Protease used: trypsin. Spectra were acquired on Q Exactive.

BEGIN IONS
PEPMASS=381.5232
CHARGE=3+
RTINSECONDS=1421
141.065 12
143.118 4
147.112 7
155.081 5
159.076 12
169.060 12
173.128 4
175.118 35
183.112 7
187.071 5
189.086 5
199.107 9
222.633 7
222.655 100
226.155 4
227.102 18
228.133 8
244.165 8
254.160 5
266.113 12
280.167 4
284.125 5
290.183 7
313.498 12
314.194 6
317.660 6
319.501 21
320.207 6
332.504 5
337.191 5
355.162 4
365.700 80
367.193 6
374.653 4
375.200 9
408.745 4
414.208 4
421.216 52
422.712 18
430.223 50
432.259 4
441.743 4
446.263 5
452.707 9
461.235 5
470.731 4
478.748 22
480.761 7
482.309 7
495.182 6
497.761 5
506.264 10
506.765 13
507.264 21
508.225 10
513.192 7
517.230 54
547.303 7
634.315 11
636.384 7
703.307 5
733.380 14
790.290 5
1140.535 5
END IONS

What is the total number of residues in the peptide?
Residues: 10.

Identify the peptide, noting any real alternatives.
EGPEGNDIRR (0.99)

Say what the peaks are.
222.655 → y3²⁺
365.700 → y6²⁺
421.216 → y7-H2O²⁺
430.223 → y7²⁺
175.118 → y1
478.748 → y8²⁺
319.501 → y8³⁺
507.264 → y9²⁺
227.102 → PE internal
169.060 → b2-H2O
159.076 → a2
266.113 → b3-H2O
199.107 → PE-CO internal
513.192 → PEGND internal
314.194 → y2-NH3
284.125 → b3
337.191 → y5²⁺
155.081 → GP internal
187.071 → b2
280.167 → y4²⁺